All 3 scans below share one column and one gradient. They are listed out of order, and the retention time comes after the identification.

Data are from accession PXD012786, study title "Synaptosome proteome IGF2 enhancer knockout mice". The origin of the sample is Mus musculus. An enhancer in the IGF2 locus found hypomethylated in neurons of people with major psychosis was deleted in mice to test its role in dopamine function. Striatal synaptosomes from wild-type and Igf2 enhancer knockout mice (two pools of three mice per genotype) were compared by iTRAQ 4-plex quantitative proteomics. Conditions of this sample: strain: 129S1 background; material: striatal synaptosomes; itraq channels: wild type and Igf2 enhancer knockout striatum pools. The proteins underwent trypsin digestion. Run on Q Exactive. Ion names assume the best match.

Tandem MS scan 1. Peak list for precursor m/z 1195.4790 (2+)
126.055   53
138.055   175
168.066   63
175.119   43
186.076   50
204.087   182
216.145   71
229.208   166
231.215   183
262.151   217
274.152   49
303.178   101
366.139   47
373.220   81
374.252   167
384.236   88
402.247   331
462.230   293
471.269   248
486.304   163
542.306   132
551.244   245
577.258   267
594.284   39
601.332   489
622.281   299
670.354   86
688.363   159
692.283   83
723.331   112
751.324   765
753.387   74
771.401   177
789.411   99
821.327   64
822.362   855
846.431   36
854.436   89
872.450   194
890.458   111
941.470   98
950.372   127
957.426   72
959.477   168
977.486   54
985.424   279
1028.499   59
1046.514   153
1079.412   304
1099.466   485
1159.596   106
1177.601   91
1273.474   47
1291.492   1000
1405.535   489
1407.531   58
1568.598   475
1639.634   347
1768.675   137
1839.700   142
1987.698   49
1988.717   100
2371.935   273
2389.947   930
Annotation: 175.119 y1 +R, 262.151 y2 +S, 462.230 y4 +AE, 577.258 y5 +D, 692.283 y6 +D, 821.327 y7 +E, 950.372 y8 +E, 1079.412 y9 +E, 1291.492 y11 +PD, 1405.535 y12 +N, 1568.598 y13 +Y, 1639.634 y14 +A, 1768.675 y15 +E, 1839.700 y16 +A, 1988.717 y17 +C[+45.9877], 216.145 b1 +[+144.1021]-A, 303.178 b2 +S, 402.247 b3 +V, 551.244 b4 +C[+45.9877], 622.281 b5 +A, 751.324 b6 +E, 822.362 b7 +A, 985.424 b8 +Y, 1099.466 b9 +N, 1273.474 y11-H2O, 384.236 b3-H2O, 374.252 a3, 594.284 a5, 723.331 a6, 957.426 a8, 2389.947 p
Possible identities:
- [+144.1021]-ASVC[+45.9877]AEAYNPDEEEDDAESR (99%)
Eluted at 50.8 min

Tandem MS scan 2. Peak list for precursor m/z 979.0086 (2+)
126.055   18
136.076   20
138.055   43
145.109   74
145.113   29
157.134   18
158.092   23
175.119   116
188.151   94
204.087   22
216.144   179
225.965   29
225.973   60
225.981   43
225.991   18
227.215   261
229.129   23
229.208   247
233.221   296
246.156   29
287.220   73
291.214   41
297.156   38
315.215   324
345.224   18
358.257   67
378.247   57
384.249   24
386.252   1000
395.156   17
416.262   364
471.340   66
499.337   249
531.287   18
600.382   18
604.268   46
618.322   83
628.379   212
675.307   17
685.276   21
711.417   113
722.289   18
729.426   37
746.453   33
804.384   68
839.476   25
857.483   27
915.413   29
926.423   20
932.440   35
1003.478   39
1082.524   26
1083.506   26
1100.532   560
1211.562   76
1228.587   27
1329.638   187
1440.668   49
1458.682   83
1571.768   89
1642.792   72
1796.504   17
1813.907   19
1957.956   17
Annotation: 175.119 y1 +R, 246.156 y2 +A, 345.224 y3 +V, 416.262 y4 +A, 531.287 y5 +D, 618.322 y6 +S, 804.384 y8 +GE, 932.440 y9 +Q, 1003.478 y10 +A, 1100.532 y11 +P, 1228.587 y12 +Q, 1329.638 y13 +T, 1458.682 y14 +E, 1571.768 y15 +I, 1642.792 y16 +A, 216.144 b1 +[+144.1021]-A, 315.215 b2 +V, 386.252 b3 +A, 499.337 b4 +I, 628.379 b5 +E, 729.426 b6 +T, 857.483 b7 +Q, 158.092 y1-NH3, 229.129 y2-NH3, 915.413 y9-NH3, 1082.524 y11-H2O, 1083.506 y11-NH3, 1211.562 y12-NH3, 1440.668 y14-H2O, 711.417 b6-H2O, 839.476 b7-H2O, 188.151 a1, 287.220 a2, 358.257 a3, 471.340 a4, 600.382 a5, 297.156 int. QPA, 145.109 tag ion
Possible identities:
- [+144.1021]-AVAIETQPAQGESDAVAR (99%)
Eluted at 38.4 min

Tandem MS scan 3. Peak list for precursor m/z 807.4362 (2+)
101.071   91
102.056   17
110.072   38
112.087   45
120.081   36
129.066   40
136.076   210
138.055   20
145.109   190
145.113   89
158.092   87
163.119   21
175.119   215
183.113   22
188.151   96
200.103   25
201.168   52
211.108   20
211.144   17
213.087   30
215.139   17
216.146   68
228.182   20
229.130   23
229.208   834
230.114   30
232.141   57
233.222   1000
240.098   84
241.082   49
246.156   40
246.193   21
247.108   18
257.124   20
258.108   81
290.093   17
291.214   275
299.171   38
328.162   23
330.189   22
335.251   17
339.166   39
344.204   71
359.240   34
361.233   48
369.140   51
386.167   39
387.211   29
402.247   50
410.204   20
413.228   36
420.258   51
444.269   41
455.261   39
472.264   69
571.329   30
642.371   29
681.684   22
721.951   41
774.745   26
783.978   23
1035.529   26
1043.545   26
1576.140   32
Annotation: 175.119 y1 +R, 246.156 y2 +A, 359.240 y3 +I, 1043.545 y9, 216.146 b1 +[+144.1021]-A, 344.204 b2 +Q, 472.264 b3 +Q, 571.329 b4 +V, 642.371 b5 +A, 158.092 y1-NH3, 229.130 y2-NH3, 188.151 a1, 444.269 a3, 101.071 Q immonium, 102.056 E immonium, 112.087 R-NH3 immonium, 145.109 tag ion
Possible identities:
- [+144.1021]-AQQVAVQEQEIAR (99%)
Eluted at 34.8 min